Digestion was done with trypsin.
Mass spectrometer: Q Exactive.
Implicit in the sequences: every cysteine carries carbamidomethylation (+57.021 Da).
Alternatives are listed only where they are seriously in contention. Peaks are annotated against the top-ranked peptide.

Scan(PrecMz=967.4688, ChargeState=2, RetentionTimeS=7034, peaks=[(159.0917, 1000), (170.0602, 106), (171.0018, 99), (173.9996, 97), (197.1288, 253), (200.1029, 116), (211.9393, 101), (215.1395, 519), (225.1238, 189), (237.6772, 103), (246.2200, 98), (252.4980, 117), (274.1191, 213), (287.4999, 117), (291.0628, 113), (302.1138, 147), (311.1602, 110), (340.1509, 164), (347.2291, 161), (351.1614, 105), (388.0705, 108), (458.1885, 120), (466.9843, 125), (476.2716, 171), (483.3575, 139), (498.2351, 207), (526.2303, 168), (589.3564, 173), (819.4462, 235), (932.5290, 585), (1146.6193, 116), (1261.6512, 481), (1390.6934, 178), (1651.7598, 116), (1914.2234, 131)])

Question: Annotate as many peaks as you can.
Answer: y3 (347.2291) | y4 (476.2716) | y5 (589.3564) | y7 (819.4462) | y8 (932.5290) | y10 (1146.6193) | y11 (1261.6512) | y12 (1390.6934) | b2-H2O (225.1238) | b3-H2O (340.1509) | b4-H2O (526.2303) | a2 (215.1395) | internal DW-CO (274.1191) | internal DW (302.1138) | immonium W (159.0917)

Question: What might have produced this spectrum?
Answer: ELDWEDDVLTELESLK
ID confidence: 0.99
Not ruled out: none close

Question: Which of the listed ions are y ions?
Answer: y3, y4, y5, y7, y8, y10, y11 and y12.

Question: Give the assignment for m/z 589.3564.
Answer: The ion observed at m/z 589.3564 is y5. It represents the last 5 residues (LESLK), charge 1+.

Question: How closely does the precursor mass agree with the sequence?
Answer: The calculated m/z equals 967.4675; accordingly, the error equals +1.4 ppm.

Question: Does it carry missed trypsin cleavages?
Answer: No.